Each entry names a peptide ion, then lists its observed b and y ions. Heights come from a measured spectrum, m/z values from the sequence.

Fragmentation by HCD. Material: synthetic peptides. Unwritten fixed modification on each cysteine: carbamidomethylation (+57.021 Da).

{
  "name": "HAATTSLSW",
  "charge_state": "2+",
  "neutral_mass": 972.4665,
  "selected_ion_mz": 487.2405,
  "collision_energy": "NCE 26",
  "mz": [205.097, 209.103, 280.140, 292.129, 341.680, 381.188, 385.196, 405.213, 482.236, 569.268, 593.293, 682.352, 769.384],
  "abundance": [91.02, 7.00, 3.00, 100.00, 3.00, 3.00, 12.00, 2.00, 6.00, 27.00, 1.00, 50.00, 75.00],
  "ann": ["y1", "b2", "b3", "y2", "b7^2+", "b4", "b8^2+", "y3", "b5", "b6", "y5", "b7", "b8"]
}

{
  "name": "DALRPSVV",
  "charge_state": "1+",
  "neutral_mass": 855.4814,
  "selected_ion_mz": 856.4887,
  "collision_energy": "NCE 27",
  "mz": [300.155, 401.239, 456.257, 557.341, 640.341, 670.425, 739.410, 741.462],
  "abundance": [3.00, 23.00, 58.01, 4.00, 4.00, 3.00, 17.00, 100.00],
  "ann": ["b3", "y4", "b4", "y5", "b6", "y6", "b7", "y7"]
}

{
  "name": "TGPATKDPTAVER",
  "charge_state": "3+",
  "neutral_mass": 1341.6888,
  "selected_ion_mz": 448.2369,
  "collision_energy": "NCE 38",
  "mz": [159.076, 175.119, 256.129, 304.162, 327.166, 336.687, 403.230, 458.248, 474.267, 508.772, 544.291, 575.315, 671.336, 672.367, 787.394, 915.489, 1016.537, 1087.574],
  "abundance": [14.00, 27.00, 5.00, 12.00, 9.00, 8.00, 25.00, 4.00, 54.00, 3.00, 5.00, 24.00, 4.00, 100.00, 26.00, 7.00, 4.00, 2.00],
  "ann": ["b2", "y1", "b3", "y2", "b4", "y6^2+", "y3", "y8^2+", "y4", "y9^2+", "y10^2+", "y5", "b7", "y6", "y7", "y8", "y9", "y10"]
}

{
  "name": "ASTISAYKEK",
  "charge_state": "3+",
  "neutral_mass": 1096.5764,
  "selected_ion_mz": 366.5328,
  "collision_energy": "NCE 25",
  "mz": [147.113, 159.076, 276.155, 284.160, 363.195, 404.250, 419.737, 470.261, 513.777, 567.314, 638.351, 725.383, 838.467],
  "abundance": [10.00, 14.00, 4.00, 11.00, 11.00, 9.00, 17.00, 9.00, 18.99, 15.00, 15.00, 100.00, 15.00],
  "ann": ["y1", "b2", "y2", "y4^2+", "y6^2+", "y3", "y7^2+", "y8^2+", "y9^2+", "y4", "y5", "y6", "y7"]
}

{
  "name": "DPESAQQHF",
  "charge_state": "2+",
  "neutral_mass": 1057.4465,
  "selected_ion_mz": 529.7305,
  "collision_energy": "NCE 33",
  "mz": [166.086, 213.087, 303.145, 342.130, 429.162, 431.204, 472.217, 559.262, 630.299, 717.331, 846.374],
  "abundance": [18.01, 52.98, 75.98, 37.01, 11.00, 12.00, 38.99, 15.00, 33.01, 100.00, 50.00],
  "ann": ["y1", "b2", "y2", "b3", "b4", "y3", "y8^2+", "y4", "y5", "y6", "y7"]
}

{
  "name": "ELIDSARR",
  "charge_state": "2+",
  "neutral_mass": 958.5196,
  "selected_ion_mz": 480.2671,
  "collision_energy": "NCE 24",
  "mz": [175.119, 243.134, 245.148, 302.662, 331.220, 356.218, 359.204, 402.257, 415.746, 489.289, 604.316, 717.400, 785.415],
  "abundance": [36.01, 34.01, 100.00, 10.00, 1.00, 5.00, 26.00, 2.00, 54.00, 41.99, 23.00, 13.00, 23.00],
  "ann": ["y1", "b2", "y4^2+", "y5^2+", "y2", "b3", "y6^2+", "y3", "y7^2+", "y4", "y5", "y6", "b7"]
}

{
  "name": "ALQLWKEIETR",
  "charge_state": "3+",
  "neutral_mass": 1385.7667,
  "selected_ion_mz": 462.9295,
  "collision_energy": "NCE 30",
  "mz": [175.119, 185.128, 276.167, 313.187, 388.219, 405.209, 426.271, 481.259, 518.293, 537.801, 601.830, 612.350, 647.336, 658.372, 775.431, 869.488, 961.510, 1074.594],
  "abundance": [13.56, 40.67, 62.70, 20.34, 32.20, 42.38, 3.39, 45.75, 44.07, 44.07, 49.15, 3.39, 100.00, 18.64, 69.48, 6.78, 47.46, 5.08],
  "ann": ["y1", "b2", "y2", "b3", "y6^2+", "y3", "b4", "y7^2+", "y4", "y8^2+", "y9^2+", "b5", "y5", "y10^2+", "y6", "b7", "y7", "y8"]
}

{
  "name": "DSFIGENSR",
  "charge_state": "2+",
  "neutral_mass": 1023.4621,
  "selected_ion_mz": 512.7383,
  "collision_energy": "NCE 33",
  "mz": [175.119, 203.066, 262.151, 350.135, 376.194, 505.237, 562.258, 675.342, 822.410],
  "abundance": [3.00, 5.00, 1.00, 6.00, 7.00, 6.00, 100.00, 42.99, 10.00],
  "ann": ["y1", "b2", "y2", "b3", "y3", "y4", "y5", "y6", "y7"]
}

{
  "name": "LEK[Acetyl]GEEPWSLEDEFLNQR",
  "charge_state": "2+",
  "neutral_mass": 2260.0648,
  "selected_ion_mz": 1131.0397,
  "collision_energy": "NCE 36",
  "mz": [175.119, 243.134, 303.178, 413.239, 417.220, 470.261, 530.305, 599.304, 677.373, 728.346, 806.416, 921.442, 1050.485, 1163.569, 1250.601, 1436.680, 1533.733, 1662.776, 1848.840],
  "abundance": [18.01, 12.00, 10.00, 24.00, 18.99, 4.00, 16.00, 4.00, 26.00, 9.00, 64.99, 29.00, 33.01, 22.00, 49.00, 13.00, 100.00, 8.00, 8.00],
  "ann": ["y1", "b2", "y2", "b3", "y3", "b4", "y4", "b5", "y5", "b6", "y6", "y7", "y8", "y9", "y10", "y11", "y12", "y13", "y15"]
}

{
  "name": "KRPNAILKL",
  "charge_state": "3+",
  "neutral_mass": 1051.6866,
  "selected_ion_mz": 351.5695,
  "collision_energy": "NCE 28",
  "mz": [132.102, 243.686, 248.653, 260.197, 284.172, 285.203, 340.714, 373.281, 384.753, 462.803, 486.365, 496.299, 557.402, 567.336, 671.445, 680.420, 793.504],
  "abundance": [100.00, 3.70, 3.70, 74.05, 7.41, 11.11, 18.51, 51.85, 11.11, 25.93, 14.82, 7.41, 11.11, 40.73, 7.41, 51.85, 37.03],
  "ann": ["y1", "y4^2+", "b4^2+", "y2", "b5^2+", "b2", "b6^2+", "y3", "y7^2+", "y8^2+", "y4", "b4", "y5", "b5", "y6", "b6", "b7"]
}

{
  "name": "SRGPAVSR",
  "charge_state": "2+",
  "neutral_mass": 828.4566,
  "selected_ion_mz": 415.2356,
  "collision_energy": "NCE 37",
  "mz": [175.119, 244.140, 262.151, 265.158, 293.669, 301.162, 361.219, 371.720, 432.257, 469.252, 529.309, 568.320, 586.331, 655.352],
  "abundance": [67.82, 19.54, 9.20, 8.04, 4.60, 6.90, 8.04, 5.75, 12.65, 32.18, 21.84, 31.03, 100.00, 6.90],
  "ann": ["y1", "b2", "y2", "y5^2+", "y6^2+", "b3", "y3", "y7^2+", "y4", "b5", "y5", "b6", "y6", "b7"]
}